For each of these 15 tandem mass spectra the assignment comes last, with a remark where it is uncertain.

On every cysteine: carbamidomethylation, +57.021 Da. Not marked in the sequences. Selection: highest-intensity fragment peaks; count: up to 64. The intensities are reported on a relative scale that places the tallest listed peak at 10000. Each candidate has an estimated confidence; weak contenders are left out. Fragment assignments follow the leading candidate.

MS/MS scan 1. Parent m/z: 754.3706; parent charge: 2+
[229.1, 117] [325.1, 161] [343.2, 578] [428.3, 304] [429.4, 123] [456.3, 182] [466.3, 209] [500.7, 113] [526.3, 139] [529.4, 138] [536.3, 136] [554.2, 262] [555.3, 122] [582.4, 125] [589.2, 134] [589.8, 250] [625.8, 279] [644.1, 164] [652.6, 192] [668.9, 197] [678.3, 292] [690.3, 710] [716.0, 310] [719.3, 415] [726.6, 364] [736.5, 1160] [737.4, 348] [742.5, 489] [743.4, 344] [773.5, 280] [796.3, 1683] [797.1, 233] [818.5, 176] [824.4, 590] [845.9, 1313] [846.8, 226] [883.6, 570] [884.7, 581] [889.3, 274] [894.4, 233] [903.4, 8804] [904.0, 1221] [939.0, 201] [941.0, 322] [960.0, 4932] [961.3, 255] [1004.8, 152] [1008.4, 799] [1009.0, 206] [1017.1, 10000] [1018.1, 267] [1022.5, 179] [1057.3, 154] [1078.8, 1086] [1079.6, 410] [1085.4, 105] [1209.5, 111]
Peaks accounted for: none
Proposed peptides: unassigned

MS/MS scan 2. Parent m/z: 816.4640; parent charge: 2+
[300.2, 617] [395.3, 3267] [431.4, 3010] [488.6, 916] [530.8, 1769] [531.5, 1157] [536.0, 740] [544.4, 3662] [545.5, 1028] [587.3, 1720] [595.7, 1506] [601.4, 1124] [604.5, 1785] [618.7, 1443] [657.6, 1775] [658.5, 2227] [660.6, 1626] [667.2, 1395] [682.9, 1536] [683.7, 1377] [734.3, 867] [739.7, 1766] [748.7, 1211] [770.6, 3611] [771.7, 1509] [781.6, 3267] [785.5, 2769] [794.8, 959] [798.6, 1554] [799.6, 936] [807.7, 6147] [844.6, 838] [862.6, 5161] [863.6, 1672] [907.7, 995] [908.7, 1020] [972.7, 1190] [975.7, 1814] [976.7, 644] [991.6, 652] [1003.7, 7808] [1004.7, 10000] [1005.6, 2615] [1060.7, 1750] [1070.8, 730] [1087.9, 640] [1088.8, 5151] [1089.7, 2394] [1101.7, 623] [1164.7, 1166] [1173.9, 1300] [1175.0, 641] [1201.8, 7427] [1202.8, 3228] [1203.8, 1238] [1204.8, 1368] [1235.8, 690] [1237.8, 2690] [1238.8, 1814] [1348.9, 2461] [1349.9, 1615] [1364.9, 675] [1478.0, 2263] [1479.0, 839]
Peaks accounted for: none
Proposed peptides: unidentified

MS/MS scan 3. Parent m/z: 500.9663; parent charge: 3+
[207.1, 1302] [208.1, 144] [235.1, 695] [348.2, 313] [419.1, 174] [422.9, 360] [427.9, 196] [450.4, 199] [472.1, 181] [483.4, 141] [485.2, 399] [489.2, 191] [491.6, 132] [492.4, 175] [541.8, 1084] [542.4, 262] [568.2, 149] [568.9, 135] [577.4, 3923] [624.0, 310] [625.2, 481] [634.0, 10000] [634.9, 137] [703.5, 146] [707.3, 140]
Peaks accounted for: none
Proposed peptides: no confident match

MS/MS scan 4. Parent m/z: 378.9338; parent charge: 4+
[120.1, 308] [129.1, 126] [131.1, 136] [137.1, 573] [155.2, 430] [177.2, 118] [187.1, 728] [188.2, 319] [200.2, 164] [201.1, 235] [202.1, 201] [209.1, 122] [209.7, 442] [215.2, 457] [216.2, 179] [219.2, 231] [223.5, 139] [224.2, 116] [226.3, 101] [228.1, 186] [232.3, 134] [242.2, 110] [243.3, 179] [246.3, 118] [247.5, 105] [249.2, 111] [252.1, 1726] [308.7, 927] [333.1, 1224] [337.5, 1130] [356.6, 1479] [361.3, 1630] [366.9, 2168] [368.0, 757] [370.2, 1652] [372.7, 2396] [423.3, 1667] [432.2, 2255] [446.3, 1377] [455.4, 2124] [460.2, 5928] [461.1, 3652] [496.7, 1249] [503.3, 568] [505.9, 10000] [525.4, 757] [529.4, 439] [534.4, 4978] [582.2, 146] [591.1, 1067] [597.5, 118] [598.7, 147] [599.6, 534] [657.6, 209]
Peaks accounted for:
- y5, 503.3
- y5++, 252.1
- b4, 455.4
- b8++, 505.9
- y2-NH3, 201.1
- b8-H2O++, 496.7
Proposed peptides:
1) AHDMKTYYEGVAK, about even

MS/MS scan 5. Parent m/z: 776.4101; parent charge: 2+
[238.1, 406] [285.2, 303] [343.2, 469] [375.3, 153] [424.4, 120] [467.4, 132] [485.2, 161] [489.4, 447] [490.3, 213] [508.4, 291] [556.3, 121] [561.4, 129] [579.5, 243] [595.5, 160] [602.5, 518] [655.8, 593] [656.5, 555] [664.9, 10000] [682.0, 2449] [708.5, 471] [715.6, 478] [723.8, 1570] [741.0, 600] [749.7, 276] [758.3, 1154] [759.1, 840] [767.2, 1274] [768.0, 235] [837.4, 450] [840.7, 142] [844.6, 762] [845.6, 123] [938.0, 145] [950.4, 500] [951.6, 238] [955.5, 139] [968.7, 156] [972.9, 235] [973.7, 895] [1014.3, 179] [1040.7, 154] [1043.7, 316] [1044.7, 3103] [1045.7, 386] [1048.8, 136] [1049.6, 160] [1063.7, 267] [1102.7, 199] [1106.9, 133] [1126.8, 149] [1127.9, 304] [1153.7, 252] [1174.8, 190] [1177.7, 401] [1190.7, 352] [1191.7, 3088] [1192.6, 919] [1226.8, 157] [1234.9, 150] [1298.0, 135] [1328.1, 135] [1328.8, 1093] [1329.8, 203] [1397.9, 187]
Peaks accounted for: none
Proposed peptides: unidentified

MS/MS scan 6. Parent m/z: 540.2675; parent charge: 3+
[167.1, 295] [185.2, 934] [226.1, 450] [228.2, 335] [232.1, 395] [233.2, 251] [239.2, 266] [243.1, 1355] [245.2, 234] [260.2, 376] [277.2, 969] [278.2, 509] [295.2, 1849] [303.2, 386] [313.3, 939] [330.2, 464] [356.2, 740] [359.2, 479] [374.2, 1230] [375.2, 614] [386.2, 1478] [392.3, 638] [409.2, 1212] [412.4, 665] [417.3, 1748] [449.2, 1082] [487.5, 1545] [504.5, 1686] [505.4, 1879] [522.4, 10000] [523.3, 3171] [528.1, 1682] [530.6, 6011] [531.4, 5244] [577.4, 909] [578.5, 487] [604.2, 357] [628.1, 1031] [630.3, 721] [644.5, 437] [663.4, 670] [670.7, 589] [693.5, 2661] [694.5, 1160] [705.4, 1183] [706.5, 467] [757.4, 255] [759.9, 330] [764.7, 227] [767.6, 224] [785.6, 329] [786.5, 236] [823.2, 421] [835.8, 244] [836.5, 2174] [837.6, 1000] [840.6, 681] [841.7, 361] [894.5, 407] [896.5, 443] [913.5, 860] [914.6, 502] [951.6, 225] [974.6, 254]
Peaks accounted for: none
Proposed peptides: no confident match

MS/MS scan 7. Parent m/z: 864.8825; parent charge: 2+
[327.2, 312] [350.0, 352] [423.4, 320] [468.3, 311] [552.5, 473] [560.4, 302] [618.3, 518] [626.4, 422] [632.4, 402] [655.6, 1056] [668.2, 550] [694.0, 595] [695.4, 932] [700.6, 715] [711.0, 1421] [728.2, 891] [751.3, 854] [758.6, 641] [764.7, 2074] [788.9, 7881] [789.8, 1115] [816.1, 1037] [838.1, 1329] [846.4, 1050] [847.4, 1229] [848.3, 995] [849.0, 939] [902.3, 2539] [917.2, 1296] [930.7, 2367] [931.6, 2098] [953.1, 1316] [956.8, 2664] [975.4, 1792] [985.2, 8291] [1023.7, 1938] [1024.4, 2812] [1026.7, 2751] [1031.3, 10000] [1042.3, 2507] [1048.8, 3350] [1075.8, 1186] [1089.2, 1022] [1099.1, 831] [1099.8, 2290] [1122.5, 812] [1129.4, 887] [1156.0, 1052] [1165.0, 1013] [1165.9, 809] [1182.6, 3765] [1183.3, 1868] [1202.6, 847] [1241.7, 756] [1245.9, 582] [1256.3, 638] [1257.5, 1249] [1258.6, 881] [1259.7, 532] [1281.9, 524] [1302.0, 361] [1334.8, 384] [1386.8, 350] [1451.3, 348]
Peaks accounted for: none
Proposed peptides: no reliable match

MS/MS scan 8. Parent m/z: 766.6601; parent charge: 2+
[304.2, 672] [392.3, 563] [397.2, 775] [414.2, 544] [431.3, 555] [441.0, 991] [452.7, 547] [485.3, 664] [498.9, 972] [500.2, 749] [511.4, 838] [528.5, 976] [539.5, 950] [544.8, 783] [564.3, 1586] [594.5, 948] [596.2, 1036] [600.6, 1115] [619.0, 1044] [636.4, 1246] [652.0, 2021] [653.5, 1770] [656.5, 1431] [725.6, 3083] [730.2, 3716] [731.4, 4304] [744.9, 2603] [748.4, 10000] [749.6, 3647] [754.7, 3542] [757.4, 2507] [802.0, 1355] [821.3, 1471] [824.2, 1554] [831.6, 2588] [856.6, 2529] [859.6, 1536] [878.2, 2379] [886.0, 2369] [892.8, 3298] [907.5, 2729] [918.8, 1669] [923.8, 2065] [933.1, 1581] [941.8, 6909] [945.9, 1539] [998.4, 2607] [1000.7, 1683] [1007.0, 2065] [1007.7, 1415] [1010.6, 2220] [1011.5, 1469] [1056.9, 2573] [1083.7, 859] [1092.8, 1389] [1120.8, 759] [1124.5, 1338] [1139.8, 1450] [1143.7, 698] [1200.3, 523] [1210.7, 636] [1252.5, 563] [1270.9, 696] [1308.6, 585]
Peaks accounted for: none
Proposed peptides: no reliable match

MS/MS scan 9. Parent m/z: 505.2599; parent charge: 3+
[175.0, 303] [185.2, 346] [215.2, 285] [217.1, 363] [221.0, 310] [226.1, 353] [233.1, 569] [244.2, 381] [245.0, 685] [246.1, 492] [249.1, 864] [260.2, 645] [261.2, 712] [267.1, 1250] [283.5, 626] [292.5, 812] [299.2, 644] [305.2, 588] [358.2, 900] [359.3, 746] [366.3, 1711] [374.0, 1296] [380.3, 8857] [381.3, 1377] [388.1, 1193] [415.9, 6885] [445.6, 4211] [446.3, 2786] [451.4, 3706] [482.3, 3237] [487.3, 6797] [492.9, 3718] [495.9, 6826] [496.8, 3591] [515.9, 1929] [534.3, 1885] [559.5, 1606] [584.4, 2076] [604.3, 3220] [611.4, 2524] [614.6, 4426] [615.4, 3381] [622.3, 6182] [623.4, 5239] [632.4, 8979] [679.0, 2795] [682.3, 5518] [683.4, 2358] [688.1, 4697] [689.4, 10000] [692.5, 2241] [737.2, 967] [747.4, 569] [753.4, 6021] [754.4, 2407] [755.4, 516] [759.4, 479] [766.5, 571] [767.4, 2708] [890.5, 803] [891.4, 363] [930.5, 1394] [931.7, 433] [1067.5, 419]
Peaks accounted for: none
Proposed peptides: unknown

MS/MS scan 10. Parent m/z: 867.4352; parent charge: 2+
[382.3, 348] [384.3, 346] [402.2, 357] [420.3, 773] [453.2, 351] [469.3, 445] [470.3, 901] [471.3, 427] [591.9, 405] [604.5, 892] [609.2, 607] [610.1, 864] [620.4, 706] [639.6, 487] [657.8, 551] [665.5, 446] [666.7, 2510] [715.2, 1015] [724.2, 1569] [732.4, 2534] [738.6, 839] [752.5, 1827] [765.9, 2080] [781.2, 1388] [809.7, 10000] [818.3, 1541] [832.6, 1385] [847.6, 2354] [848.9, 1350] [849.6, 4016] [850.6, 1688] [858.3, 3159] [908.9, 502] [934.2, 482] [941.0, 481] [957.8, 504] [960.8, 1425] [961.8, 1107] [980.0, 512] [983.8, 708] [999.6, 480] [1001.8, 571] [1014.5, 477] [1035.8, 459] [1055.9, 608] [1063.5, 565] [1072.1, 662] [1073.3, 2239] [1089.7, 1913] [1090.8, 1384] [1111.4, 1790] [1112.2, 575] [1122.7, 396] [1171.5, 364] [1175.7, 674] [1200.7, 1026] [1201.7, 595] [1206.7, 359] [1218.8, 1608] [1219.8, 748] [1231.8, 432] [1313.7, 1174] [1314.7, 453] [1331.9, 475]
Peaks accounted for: none
Proposed peptides: unassigned

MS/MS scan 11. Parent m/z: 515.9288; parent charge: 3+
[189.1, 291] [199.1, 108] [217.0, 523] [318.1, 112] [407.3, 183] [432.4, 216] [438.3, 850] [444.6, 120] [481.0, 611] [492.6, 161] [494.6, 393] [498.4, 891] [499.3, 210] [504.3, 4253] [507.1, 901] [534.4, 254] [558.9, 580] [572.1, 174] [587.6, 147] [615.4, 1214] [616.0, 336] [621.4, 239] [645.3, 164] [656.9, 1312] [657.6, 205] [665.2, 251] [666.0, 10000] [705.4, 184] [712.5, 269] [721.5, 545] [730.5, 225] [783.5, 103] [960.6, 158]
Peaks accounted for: none
Proposed peptides: unknown

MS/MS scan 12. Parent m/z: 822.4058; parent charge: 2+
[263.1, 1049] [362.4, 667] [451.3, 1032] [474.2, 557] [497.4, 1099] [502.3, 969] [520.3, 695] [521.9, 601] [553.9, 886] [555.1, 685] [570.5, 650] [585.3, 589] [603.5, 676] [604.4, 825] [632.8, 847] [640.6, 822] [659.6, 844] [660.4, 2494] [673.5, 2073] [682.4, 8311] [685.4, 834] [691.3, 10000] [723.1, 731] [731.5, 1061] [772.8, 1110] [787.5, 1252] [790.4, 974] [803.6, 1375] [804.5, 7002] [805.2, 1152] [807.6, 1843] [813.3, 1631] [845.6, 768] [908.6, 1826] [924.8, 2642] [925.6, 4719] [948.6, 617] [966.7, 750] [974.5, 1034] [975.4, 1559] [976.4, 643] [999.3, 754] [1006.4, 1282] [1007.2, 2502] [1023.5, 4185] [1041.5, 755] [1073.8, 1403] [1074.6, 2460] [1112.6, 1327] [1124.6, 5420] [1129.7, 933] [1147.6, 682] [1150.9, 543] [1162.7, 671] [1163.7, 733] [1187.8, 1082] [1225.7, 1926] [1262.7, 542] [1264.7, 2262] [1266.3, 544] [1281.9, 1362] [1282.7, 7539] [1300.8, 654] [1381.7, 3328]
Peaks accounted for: none
Proposed peptides: no peptide assigned

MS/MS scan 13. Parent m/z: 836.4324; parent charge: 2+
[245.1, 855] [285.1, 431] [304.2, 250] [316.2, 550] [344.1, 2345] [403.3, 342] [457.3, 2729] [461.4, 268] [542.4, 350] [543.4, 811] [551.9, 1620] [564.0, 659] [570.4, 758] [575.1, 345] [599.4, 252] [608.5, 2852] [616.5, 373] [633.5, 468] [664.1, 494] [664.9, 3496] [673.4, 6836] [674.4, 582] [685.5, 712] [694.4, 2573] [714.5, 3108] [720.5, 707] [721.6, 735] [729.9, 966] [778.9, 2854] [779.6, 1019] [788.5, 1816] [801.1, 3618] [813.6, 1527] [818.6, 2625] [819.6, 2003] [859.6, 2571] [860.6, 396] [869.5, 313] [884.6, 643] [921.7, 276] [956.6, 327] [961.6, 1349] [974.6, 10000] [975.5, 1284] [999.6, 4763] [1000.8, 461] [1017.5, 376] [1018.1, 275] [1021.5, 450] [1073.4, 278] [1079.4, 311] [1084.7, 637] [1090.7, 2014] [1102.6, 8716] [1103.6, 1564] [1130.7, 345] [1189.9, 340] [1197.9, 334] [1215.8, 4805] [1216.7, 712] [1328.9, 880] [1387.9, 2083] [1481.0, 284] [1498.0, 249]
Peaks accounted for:
- y2 +ER, 304.2
- y3 +V, 403.3
- y5 +NV, 616.5
- y6 +G, 673.4
- y7 +D, 788.5
- y8 +A, 859.6
- y9 +D, 974.6
- y10 +K, 1102.6
- y10++, 551.9
- y11 +I, 1215.8
- y11++, 608.5
- y12 +I, 1328.9
- y12++, 664.9
- y13++ +V, 714.5
- y14++ +E, 778.9
- b2 +DE, 245.1
- b3 +V, 344.1
- b4 +I, 457.3
- b5 +I, 570.4
- b7 +KD, 813.6
- b8 +A, 884.6
- b9 +D, 999.6
- y9-H2O, 956.6
- y10-H2O, 1084.7
- a3, 316.2
- a5, 542.4
- y6 isotope, 674.4
- y8 isotope, 860.6
- y9 isotope, 975.5
- y10 isotope, 1103.6
- y11 isotope, 1216.7
Proposed peptides:
1) DEVIIKDADGNVVER, almost certain
Calculated mass: 1670.8475 Da | Matched intensity: 71% | Stretches of unproven order: N11-V12, E14-R15

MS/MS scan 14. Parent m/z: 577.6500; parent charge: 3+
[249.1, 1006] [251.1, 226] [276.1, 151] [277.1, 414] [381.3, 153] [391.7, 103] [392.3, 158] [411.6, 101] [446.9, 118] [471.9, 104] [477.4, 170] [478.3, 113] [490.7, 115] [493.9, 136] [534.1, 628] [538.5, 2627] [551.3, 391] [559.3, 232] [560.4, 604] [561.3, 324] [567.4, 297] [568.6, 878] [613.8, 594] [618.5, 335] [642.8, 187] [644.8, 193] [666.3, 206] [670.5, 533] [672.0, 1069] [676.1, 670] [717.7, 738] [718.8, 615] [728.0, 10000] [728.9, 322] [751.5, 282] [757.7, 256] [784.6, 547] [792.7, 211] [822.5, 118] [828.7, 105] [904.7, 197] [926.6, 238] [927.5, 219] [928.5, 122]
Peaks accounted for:
- y4, 551.3
- y6 +SI, 751.5
- y10++, 613.8
- y11++ +I, 670.5
- y12++ +D, 728.0
- b2 +YI, 277.1
- a2, 249.1
Proposed peptides:
1) YIDIFKEASIQYLK, almost certain
Calculated mass: 1729.9291 Da | Matched intensity: 49% | Stretches of unproven order: Y1-I2, F5-A8, S9-I10, Q11-K14

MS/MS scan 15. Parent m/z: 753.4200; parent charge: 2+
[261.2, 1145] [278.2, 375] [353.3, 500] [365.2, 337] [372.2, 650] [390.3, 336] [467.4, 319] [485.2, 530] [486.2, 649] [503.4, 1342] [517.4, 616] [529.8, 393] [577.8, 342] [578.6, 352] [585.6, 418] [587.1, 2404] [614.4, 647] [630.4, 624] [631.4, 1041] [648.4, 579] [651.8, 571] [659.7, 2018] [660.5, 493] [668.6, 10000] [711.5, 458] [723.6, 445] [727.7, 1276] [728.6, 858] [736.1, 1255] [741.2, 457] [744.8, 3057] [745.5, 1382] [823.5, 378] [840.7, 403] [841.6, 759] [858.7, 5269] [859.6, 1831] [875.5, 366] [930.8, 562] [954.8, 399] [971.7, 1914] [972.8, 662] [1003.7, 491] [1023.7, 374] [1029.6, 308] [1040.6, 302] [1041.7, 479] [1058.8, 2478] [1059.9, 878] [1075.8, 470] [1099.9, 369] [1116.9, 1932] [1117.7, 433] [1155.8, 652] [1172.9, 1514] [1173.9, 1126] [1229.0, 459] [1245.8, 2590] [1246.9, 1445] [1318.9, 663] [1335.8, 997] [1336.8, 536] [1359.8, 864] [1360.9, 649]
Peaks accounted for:
- y2 +NK, 261.2
- y3 +E, 390.3
- y4 +L, 503.4
- y6 +NK, 745.5
- y7 +L, 858.7
- y8 +I, 971.7
- y9 +S, 1058.8
- y10 +N, 1172.9
- y10++, 587.1
- y11 +Y, 1335.8
- y11++, 668.6
- b6, 648.4
- b8 +LN, 875.5
- b9 +K, 1003.7
- b10 +L, 1116.9
- b11 +E, 1245.8
- b12 +N, 1359.8
- y7-H2O, 840.7
- y7-NH3, 841.6
- y9-H2O, 1040.6
- y9-NH3, 1041.7
- y10-NH3, 1155.8
- y11-NH3, 1318.9
- y11-H2O++, 659.7
- b5-H2O, 517.4
- b6-H2O, 630.4
- y5 or b6-NH3, 631.4
- precursor-H2O++, 744.8
- y7 isotope, 859.6
- y8 isotope, 972.8
- y9 isotope, 1059.9
- b10 isotope, 1117.7
- y10 isotope, 1173.9
- b11 isotope, 1246.9
- y11 isotope, 1336.8
- b12 isotope, 1360.9
Proposed peptides:
1) AVYNSILNKLENK, almost certain
Calculated mass: 1504.8249 Da | Matched intensity: 79% | Stretches of unproven order: A1-V2

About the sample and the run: Taxon: Staphylococcus aureus subsp. aureus str. Newman. The digestion used trypsin. The fragment scans are low resolution (about ±0.5 m/z).